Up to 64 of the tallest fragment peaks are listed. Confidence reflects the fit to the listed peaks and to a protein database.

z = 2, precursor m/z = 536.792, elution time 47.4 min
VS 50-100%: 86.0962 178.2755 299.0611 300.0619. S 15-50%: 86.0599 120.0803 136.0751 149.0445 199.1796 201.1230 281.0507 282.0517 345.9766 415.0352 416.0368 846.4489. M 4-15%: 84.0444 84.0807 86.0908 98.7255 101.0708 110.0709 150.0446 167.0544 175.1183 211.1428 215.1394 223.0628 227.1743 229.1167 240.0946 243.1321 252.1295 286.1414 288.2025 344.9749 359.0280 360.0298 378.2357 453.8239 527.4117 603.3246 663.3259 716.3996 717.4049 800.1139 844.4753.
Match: DLGALELWR
Confidence: medium, 65%
Observed mass: 1071.569 Da
Explained peaks: imm E-H2O at 84.0444 | imm L/I at 86.0962 | y1 at 175.1183 | a2 at 201.1230 | b2 at 229.1167 | b3 at 286.1414 | y4 at 603.3246 | y5 at 716.3996 | y7 at 844.4753

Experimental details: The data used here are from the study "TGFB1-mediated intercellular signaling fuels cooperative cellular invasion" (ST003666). Sample: Homo sapiens. Conditions of this sample: material: conditioned medium; strain: leader subpopulation. Enzymatic digestion was performed using trypsin. Run on Thermo Orbitrap Fusion Lumos Tribrid, fragmented with HCD.